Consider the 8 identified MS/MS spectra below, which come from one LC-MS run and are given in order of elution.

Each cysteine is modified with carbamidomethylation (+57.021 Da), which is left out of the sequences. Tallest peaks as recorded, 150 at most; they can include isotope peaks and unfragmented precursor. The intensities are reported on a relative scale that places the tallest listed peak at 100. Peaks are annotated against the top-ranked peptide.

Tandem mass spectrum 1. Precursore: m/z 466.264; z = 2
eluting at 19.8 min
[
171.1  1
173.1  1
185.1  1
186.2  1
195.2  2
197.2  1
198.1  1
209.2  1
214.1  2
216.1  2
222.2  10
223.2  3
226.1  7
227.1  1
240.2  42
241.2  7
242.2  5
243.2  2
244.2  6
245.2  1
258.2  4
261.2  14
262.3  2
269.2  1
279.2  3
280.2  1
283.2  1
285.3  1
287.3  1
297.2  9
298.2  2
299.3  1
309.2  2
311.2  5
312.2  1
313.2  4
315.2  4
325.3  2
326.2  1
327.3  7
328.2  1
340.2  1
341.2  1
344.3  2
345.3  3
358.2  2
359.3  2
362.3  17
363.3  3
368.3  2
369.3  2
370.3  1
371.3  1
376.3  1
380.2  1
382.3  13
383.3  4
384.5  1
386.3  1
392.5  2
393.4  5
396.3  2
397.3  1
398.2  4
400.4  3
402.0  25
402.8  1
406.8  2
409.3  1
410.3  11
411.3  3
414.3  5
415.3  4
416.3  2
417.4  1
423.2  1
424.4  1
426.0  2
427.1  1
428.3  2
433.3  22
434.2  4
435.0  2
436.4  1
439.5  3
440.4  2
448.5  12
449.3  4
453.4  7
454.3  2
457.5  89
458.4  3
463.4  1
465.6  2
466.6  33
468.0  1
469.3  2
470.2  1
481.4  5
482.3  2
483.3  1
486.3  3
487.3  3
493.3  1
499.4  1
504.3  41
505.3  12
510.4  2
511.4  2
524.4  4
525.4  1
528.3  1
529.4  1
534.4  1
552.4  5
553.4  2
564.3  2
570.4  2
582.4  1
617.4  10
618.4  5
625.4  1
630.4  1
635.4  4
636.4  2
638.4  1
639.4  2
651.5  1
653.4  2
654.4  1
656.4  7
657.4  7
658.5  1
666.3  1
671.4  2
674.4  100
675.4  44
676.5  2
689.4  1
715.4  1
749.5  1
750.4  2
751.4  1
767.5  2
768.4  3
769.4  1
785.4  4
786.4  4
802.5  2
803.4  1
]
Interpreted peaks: y(2) at 261.2, y(3) at 362.3, y(4) at 433.3, y(5) at 504.3, y(6) at 617.4, y(7) at 674.4, y(8)²⁺ at 402.0, b(2) at 258.2, b(3) at 315.2, b(4) at 428.3, y(5)-H2O at 486.3, y(7)-H2O at 656.4, y(7)-NH3 at 657.4, b(2)-H2O at 240.2, b(3)-H2O at 297.2, b(4)-H2O at 410.3, b(5)-H2O at 481.4, b(6)-H2O at 552.4, b(7)-H2O at 653.4, b(8)-H2O at 767.5, b(8)-NH3 at 768.4, prec-H2O²⁺ at 457.5, y(3) 13C at 363.3, y(4) 13C at 434.2, y(5) 13C at 505.3, y(6) 13C at 618.4, y(7)-NH3 13C at 658.5, y(7) 13C at 675.4, b(8)-NH3 13C at 769.4
Likeliest peptide: EKGLAATNK, probability 0.99

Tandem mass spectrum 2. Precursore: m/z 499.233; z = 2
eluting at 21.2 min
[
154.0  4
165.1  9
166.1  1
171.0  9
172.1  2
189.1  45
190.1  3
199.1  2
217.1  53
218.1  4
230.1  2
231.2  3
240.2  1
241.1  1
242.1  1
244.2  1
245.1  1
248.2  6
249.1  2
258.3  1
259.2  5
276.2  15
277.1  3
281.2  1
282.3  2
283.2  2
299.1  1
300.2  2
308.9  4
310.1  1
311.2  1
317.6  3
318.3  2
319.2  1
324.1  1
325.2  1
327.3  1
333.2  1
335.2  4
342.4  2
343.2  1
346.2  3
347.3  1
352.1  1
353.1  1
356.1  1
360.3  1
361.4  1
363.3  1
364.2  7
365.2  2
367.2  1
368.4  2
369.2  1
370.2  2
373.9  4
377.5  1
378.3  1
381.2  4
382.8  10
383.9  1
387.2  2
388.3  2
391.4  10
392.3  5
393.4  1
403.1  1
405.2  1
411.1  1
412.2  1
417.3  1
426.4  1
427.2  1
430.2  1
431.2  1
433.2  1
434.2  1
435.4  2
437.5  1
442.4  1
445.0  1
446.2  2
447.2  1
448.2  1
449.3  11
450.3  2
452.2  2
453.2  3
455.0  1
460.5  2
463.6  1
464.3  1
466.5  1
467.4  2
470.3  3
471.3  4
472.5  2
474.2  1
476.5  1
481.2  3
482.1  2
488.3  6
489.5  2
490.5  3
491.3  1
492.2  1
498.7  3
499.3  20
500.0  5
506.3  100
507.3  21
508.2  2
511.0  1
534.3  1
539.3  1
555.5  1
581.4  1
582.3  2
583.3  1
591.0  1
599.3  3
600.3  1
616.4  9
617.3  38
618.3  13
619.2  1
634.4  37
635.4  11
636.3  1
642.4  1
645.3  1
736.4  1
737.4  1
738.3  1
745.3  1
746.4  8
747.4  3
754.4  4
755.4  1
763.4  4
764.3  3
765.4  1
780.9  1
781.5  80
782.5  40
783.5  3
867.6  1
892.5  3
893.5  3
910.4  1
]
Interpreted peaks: y(2) at 248.2, y(3) at 335.2, y(5) at 449.3, y(6) at 506.3, y(7) at 634.4, y(8) at 781.5, y(8)²⁺ at 391.4, b(2) at 217.1, b(3) at 364.2, y(2)-NH3 at 231.2, y(6)-H2O at 488.3, y(7)-H2O at 616.4, y(7)-NH3 at 617.3, y(8)-H2O at 763.4, y(9)-H2O at 892.5, b(3)-H2O at 346.2, a(2) at 189.1, b(3) 13C at 365.2, y(5) 13C at 450.3, y(6)-H2O 13C at 489.5, y(6) 13C at 507.3, y(7)-NH3 13C at 618.3, y(7) 13C at 635.4, y(8) 13C at 782.5
Likeliest peptide: SEFQGGGSTK, probability 0.99

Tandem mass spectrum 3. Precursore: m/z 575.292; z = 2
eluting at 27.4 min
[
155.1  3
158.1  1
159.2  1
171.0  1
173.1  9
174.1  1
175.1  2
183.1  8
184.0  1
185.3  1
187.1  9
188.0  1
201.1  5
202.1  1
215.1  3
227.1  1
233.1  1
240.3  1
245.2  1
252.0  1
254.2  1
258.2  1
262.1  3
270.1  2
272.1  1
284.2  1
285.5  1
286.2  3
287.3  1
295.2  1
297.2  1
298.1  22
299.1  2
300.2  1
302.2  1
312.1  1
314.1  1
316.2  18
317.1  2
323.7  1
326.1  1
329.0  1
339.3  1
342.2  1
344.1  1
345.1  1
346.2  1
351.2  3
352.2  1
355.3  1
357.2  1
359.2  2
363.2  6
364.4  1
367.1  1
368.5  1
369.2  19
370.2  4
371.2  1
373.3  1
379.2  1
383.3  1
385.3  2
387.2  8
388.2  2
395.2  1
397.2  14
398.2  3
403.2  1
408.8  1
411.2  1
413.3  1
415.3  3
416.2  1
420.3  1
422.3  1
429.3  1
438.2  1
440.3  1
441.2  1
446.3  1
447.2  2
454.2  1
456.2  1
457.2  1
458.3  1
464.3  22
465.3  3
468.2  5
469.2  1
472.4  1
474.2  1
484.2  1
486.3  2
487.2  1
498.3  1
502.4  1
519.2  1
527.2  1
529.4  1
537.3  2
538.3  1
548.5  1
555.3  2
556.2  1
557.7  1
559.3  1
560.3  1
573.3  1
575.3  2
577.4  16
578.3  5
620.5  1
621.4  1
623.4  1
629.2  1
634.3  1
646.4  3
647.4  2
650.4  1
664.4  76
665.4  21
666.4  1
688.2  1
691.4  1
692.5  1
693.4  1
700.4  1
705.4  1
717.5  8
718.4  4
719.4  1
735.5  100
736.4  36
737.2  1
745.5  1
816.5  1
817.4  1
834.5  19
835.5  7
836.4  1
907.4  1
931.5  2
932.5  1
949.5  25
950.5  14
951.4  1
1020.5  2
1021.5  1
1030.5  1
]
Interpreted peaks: y(1) at 175.1, y(2) at 262.1, y(3) at 363.2, y(4) at 464.3, y(5) at 577.4, y(6) at 664.4, y(7) at 735.5, y(8) at 834.5, y(9) at 949.5, y(10) at 1020.5, b(2) at 201.1, b(3) at 316.2, b(4) at 415.3, b(5) at 486.3, y(6)-H2O at 646.4, y(7)-H2O at 717.5, b(2)-H2O at 183.1, b(3)-H2O at 298.1, b(4)-H2O at 397.2, b(5)-H2O at 468.2, b(6)-H2O at 555.3, a(2) at 173.1, a(4) at 387.2, y(3) 13C at 364.4, b(4) 13C at 416.2, y(4) 13C at 465.3, b(5)-H2O 13C at 469.2, b(5) 13C at 487.2, b(6)-H2O 13C at 556.2, y(5) 13C at 578.3, y(6) 13C at 665.4, y(7) 13C at 736.4, y(8) 13C at 835.5, y(9) 13C at 950.5, y(10) 13C at 1021.5
Likeliest peptide: EADVASLTTSR, probability 0.99

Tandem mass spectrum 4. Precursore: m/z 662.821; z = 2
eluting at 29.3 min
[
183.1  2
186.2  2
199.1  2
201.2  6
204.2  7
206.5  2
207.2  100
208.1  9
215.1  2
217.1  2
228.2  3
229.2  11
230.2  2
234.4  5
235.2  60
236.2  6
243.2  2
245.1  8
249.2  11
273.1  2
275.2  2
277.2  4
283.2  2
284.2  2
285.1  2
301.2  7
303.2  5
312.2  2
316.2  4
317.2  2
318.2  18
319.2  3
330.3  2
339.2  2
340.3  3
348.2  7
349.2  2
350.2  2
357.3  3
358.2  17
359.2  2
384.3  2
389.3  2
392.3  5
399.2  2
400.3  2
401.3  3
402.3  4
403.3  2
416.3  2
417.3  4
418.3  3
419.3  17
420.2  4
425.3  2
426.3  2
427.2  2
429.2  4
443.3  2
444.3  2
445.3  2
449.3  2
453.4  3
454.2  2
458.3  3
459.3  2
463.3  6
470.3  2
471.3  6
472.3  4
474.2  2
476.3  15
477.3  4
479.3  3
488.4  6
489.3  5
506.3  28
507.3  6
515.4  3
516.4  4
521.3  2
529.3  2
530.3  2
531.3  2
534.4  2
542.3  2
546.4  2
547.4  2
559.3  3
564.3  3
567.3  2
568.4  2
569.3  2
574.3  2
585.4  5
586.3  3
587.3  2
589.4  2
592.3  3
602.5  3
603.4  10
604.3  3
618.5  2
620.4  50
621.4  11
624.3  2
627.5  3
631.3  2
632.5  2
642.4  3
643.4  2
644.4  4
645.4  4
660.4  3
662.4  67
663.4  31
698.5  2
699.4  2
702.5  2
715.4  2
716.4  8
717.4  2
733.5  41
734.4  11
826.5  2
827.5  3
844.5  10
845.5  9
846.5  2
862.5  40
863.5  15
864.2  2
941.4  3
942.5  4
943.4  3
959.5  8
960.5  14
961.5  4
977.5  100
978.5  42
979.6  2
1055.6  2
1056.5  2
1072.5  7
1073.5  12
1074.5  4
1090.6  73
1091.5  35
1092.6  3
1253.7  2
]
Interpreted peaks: y(2) at 204.2, y(3) at 318.2, y(4) at 419.3, y(5) at 506.3, y(6) at 620.4, y(7) at 733.5, y(8) at 862.5, y(9) at 977.5, y(10) at 1090.6, b(2) at 235.2, b(3) at 348.2, b(4) at 463.3, b(5) at 592.3, y(3)-NH3 at 301.2, y(4)-H2O at 401.3, y(4)-NH3 at 402.3, y(5)-H2O at 488.4, y(6)-NH3 at 603.4, y(7)-H2O at 715.4, y(7)-NH3 at 716.4, y(7)-H2O²⁺ at 358.2, y(8)-H2O at 844.5, y(9)-H2O at 959.5, y(9)-NH3 at 960.5, y(10)-H2O at 1072.5, y(10)-NH3 at 1073.5, b(2)-H2O at 217.1, a(2) at 207.2, a(5) at 564.3, y(4)-NH3 13C at 403.3, y(4) 13C at 420.2, y(5) 13C at 507.3, y(6)-NH3 13C at 604.3, y(6) 13C at 621.4, y(7)-NH3 13C at 717.4, y(7) 13C at 734.4, y(8) 13C at 863.5, y(9)-NH3 13C at 961.5, y(9) 13C at 978.5, y(10)-NH3 13C at 1074.5, y(10) 13C at 1091.5
Likeliest peptide: AYLDELNSTNGK, probability 0.99

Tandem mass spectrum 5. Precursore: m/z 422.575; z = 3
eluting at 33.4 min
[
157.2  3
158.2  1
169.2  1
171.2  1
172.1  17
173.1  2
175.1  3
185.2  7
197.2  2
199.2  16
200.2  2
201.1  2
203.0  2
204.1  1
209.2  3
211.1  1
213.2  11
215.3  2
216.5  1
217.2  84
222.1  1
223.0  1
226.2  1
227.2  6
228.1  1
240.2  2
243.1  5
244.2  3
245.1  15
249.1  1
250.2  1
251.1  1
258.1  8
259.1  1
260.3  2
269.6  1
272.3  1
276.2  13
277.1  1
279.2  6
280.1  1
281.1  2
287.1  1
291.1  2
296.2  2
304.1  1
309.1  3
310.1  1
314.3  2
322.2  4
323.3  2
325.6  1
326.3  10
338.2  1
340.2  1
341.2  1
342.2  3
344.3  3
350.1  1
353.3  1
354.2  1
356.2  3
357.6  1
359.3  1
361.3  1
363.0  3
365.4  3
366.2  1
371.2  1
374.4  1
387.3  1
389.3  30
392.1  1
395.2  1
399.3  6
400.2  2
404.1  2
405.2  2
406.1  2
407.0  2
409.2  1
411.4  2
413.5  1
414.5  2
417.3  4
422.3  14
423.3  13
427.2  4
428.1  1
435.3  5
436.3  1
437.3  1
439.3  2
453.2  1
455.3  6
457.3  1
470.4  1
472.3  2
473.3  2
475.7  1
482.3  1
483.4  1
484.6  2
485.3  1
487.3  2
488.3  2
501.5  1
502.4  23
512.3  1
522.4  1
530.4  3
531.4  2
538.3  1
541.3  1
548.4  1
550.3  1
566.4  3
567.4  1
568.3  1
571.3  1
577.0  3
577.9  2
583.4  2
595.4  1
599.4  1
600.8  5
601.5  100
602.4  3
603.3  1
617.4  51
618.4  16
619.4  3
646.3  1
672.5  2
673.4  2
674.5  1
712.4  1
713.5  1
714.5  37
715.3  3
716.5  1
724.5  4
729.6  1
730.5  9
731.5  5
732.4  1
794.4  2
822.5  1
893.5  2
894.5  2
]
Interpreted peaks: y(4) at 488.3, y(4)²⁺ at 245.1, y(7)²⁺ at 427.2, y(10)²⁺ at 577.0, b(2) at 185.2, a(2) at 157.2
Likeliest peptide: IALDHIDEVIK, probability 0.90

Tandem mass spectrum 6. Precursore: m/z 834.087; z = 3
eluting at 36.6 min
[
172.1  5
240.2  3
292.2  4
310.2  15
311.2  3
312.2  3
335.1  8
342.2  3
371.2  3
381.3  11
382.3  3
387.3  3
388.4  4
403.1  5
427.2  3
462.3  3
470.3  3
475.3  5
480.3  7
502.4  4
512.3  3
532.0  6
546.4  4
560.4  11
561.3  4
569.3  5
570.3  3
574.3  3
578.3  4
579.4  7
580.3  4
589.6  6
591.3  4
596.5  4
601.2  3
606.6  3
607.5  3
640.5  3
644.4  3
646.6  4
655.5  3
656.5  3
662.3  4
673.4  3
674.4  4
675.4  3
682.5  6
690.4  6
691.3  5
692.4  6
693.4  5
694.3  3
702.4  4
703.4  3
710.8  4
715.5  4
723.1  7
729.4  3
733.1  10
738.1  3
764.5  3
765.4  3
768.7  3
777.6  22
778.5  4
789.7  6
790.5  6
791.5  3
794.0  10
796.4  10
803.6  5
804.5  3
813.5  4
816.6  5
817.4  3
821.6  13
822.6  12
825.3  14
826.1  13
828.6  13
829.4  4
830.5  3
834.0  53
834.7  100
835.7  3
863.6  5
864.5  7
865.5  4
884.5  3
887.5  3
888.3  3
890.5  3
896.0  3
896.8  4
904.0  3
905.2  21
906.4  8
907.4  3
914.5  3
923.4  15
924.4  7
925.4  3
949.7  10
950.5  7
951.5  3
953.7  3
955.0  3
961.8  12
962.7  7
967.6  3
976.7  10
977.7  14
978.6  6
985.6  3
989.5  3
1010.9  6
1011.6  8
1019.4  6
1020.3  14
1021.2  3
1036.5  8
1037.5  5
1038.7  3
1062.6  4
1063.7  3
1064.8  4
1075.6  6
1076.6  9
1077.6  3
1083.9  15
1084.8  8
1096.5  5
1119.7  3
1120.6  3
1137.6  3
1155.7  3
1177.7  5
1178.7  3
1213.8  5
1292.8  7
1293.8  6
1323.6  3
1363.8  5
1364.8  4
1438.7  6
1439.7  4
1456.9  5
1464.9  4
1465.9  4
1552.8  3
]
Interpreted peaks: y(2) at 310.2, y(3) at 381.3, y(4) at 480.3, y(5) at 579.4, y(6) at 692.4, y(7) at 821.6, y(8) at 949.7, y(10) at 1177.7, y(10)²⁺ at 589.6, y(11) at 1292.8, y(12) at 1363.8, y(12)²⁺ at 682.5, y(13) at 1464.9, y(13)²⁺ at 733.1, y(14)²⁺ at 789.7, y(19)²⁺ at 1083.9, y(19)³⁺ at 723.1, y(21)³⁺ at 796.4, b(2) at 172.1, b(3) at 335.1, b(5) at 578.3, b(8) at 923.4, b(9) at 1036.5, b(10) at 1137.6, b(10)²⁺ at 569.3, b(12) at 1323.6, b(12)²⁺ at 662.3, b(13) at 1438.7, b(16)²⁺ at 905.2, y(2)-H2O at 292.2, b(10)-H2O²⁺ or b(5)-H2O at 560.4, b(17)²⁺ or y(17)²⁺ at 961.8, y(3) 13C at 382.3, b(8) 13C at 924.4, y(8) 13C at 950.5, b(9) 13C at 1037.5, y(10) 13C at 1178.7, y(11) 13C at 1293.8, y(12) 13C at 1364.8, b(13) 13C at 1439.7, y(13) 13C at 1465.9
Likeliest peptide: NGYKDDTELTADDLKEIVVAYK, probability 0.99

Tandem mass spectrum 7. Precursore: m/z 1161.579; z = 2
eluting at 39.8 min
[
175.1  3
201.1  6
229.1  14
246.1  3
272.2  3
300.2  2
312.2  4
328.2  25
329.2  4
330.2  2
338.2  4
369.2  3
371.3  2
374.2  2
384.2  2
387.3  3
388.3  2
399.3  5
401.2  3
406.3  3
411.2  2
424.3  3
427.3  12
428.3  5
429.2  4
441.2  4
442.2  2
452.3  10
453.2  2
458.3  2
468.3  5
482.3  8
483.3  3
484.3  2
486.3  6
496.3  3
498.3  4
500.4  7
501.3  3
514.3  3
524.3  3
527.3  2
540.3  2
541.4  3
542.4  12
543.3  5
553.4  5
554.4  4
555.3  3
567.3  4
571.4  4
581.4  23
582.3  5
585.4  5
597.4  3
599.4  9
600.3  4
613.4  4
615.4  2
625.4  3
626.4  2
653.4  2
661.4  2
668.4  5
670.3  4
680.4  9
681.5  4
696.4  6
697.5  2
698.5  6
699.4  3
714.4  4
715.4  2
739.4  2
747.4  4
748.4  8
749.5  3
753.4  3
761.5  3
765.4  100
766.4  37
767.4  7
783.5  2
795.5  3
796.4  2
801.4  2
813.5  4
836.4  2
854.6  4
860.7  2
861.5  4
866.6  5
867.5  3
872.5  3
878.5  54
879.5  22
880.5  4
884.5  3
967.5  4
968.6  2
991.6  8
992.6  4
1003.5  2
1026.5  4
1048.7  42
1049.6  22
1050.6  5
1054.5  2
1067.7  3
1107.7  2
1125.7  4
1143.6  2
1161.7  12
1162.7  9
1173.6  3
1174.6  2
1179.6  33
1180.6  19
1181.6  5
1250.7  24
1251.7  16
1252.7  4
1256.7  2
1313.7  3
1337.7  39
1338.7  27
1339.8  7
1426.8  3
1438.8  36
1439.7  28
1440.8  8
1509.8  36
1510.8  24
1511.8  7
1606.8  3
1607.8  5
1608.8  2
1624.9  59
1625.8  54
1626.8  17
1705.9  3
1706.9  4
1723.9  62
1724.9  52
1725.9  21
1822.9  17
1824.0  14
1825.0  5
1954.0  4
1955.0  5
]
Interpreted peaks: y(1) at 175.1, y(2) at 338.2, y(3) at 452.3, y(5) at 668.4, y(6) at 765.4, y(7) at 878.5, y(8) at 991.6, y(9) at 1048.7, y(10) at 1179.6, y(11) at 1250.7, y(12) at 1337.7, y(13) at 1438.8, y(14) at 1509.8, y(15) at 1624.9, y(16) at 1723.9, y(17) at 1822.9, y(18) at 1954.0, b(3) at 272.2, b(4) at 369.2, b(5) at 500.4, b(6) at 599.4, b(7) at 698.5, b(8) at 813.5, b(9) at 884.5, b(12) at 1143.6, y(6)-H2O at 747.4, y(6)-NH3 at 748.4, y(7)-NH3 at 861.5, y(15)-H2O at 1606.8, y(15)-NH3 at 1607.8, y(16)-H2O at 1705.9, y(16)-NH3 at 1706.9, b(5)-H2O at 482.3, b(7)-H2O at 680.4, b(8)-H2O at 795.5, b(9)-H2O at 866.6, b(10)-H2O at 967.5, b(11)-H2O at 1054.5, b(12)-H2O at 1125.7, b(13)-H2O at 1256.7, b(14)-H2O at 1313.7, b(15)-H2O at 1426.8, a(6) at 571.4, b(6)-H2O or y(4) at 581.4, y(3) 13C at 453.2, b(6) 13C at 600.3, b(7) 13C at 699.4, y(6)-NH3 13C at 749.5, y(6) 13C at 766.4, y(7) 13C at 879.5, b(10)-H2O 13C at 968.6, y(8) 13C at 992.6, y(9) 13C at 1049.6, y(10) 13C at 1180.6, y(11) 13C at 1251.7, y(12) 13C at 1338.7, y(13) 13C at 1439.7, y(14) 13C at 1510.8, y(15)-NH3 13C at 1608.8, y(15) 13C at 1625.8, y(16) 13C at 1724.9, y(17) 13C at 1824.0, y(18) 13C at 1955.0
Likeliest peptide: LGTPMVVDATSAMGILPSENYR, probability 0.99

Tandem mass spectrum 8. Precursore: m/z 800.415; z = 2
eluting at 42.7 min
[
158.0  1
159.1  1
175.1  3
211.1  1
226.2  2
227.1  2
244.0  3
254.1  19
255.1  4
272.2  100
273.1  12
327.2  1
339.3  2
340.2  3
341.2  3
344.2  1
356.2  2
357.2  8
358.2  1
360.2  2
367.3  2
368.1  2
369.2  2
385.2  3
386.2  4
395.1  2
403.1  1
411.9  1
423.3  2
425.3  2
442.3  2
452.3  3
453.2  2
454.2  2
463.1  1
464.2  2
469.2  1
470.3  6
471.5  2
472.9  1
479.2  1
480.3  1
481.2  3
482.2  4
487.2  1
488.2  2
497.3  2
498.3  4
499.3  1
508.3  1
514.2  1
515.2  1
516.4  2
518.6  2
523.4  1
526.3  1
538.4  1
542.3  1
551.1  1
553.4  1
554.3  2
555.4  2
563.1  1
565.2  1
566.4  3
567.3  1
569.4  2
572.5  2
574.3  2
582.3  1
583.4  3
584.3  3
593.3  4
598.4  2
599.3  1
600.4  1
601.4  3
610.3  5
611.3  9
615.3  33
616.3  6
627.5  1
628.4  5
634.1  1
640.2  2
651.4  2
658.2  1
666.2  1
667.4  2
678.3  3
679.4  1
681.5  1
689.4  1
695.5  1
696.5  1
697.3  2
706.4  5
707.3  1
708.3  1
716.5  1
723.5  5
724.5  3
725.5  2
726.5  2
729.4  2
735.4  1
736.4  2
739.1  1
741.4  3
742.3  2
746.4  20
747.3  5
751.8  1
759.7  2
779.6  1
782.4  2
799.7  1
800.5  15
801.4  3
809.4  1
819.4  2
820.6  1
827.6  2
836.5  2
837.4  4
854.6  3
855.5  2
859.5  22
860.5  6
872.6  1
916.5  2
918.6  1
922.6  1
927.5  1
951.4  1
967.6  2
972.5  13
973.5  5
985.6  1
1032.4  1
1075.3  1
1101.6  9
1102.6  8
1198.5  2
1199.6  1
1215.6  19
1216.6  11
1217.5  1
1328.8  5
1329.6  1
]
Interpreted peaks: y(1) at 175.1, y(5) at 615.3, y(6) at 746.4, y(7) at 859.5, y(8) at 972.5, y(9) at 1101.6, y(10) at 1215.6, b(4) at 385.2, b(6) at 628.4, b(7) at 741.4, b(8) at 854.6, y(3)-H2O at 369.2, y(10)-NH3 at 1198.5, b(4)-H2O at 367.3, b(6)-H2O at 610.3, b(6)-NH3 at 611.3, b(7)-H2O at 723.5, b(8)-NH3 at 837.4, b(3)-H2O or y(2)-H2O at 254.1, y(2) or b(3) at 272.2, y(5) 13C at 616.3, y(6) 13C at 747.3, b(8) 13C at 855.5, y(7) 13C at 860.5, y(8) 13C at 973.5, y(9) 13C at 1102.6, y(10)-NH3 13C at 1199.6, y(10) 13C at 1216.6
Likeliest peptide: GTLINELLMPMDPR, probability 0.99

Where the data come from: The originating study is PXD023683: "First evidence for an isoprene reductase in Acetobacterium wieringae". An anaerobic enrichment culture dominated by Acetobacterium wieringae (with a minor Comamonas sp.) was grown on H2/bicarbonate with or without isoprene to find proteins involved in isoprene reduction to methylbutene. Label-free comparative metaproteomics of replicate cultures from both conditions was combined with metagenome-assembled genomes. The sample: organism: enrichment culture (Acetobacterium wieringae and Comamonas sp.); material: cells; medium: H2/bicarbonate minimal medium; treatment: isoprene; time: 10 days. Proteolysis: trypsin. The instrument was Orbitrap Fusion Lumos, and the fragmentation method was HCD. Fragments were measured at unit resolution, so match them within 0.5 m/z.